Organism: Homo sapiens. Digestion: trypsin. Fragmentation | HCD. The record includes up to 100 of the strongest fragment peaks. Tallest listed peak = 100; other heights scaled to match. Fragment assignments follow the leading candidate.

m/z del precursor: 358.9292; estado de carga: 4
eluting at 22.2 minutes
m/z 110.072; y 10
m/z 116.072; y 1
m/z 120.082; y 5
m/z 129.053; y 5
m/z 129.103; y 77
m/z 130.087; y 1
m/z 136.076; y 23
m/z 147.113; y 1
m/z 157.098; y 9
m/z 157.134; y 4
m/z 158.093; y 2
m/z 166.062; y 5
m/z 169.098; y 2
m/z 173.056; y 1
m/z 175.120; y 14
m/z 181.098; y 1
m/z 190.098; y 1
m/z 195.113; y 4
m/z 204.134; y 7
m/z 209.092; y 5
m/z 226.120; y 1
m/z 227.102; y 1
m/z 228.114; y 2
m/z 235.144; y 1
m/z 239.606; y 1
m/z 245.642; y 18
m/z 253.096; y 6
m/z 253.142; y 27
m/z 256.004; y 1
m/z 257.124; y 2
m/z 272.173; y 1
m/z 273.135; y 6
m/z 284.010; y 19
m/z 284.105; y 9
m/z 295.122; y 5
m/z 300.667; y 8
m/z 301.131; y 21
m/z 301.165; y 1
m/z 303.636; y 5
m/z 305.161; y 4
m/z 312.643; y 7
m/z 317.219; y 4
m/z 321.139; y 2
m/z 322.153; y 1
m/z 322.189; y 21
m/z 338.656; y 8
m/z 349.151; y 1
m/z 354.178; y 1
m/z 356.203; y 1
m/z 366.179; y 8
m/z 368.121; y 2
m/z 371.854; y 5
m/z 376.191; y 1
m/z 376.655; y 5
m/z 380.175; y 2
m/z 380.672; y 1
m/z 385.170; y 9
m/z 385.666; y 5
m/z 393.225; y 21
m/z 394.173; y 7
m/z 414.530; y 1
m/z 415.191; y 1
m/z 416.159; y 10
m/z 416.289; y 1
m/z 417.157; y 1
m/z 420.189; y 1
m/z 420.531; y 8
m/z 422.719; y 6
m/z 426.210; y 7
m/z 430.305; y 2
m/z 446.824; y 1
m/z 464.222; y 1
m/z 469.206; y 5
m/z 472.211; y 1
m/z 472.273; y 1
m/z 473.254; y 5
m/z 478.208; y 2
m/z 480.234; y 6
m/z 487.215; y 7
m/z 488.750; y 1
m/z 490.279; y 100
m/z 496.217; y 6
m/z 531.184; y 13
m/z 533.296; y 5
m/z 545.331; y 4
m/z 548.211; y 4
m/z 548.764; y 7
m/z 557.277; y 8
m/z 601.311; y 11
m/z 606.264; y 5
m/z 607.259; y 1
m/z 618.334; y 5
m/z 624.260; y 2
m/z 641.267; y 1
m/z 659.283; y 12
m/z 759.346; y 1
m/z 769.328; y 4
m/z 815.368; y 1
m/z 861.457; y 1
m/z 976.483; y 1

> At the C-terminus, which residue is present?
Arginine [R].

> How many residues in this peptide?
It contains 12 residues.

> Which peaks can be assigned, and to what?
  175.120 y(1) +R
  322.189 y(2) +F
  393.225 y(3) +A
  490.279 y(4) +P
  245.642 y(4) 2+
  618.334 y(5) +Q
  861.457 y(7) +DK
  976.483 y(8) +D
  488.750 y(8) 2+
  557.277 y(9) 2+ +H
  371.854 y(9) 3+
  426.210 y(10) 3+ +Y
  157.098 b(2) +GV
  815.368 b(7)
  472.211 b(8) 2+ +Q
  158.093 y(1)-NH3
  305.161 y(2)-NH3
  473.254 y(4)-NH3
  601.311 y(5)-NH3
  422.719 y(7)-NH3 2+
  480.234 y(8)-NH3 2+
  548.764 y(9)-NH3 2+
  129.103 a(2)
  169.098 int PA
  226.120 int QP
  253.096 int HD
  273.135 int YH-CO
  301.131 int YH
  368.121 int HDD
  416.159 int YHD
  487.215 int DDKQ
  496.217 int HDDK
  531.184 int YHDD
  110.072 H immonium
  120.082 F immonium
  136.076 Y immonium

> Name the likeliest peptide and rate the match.
GVYHDDKQPAFR
Confidence in the match: 99%

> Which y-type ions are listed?
y1, y2, y3, y4, y5, y7, y8, y9 and y10.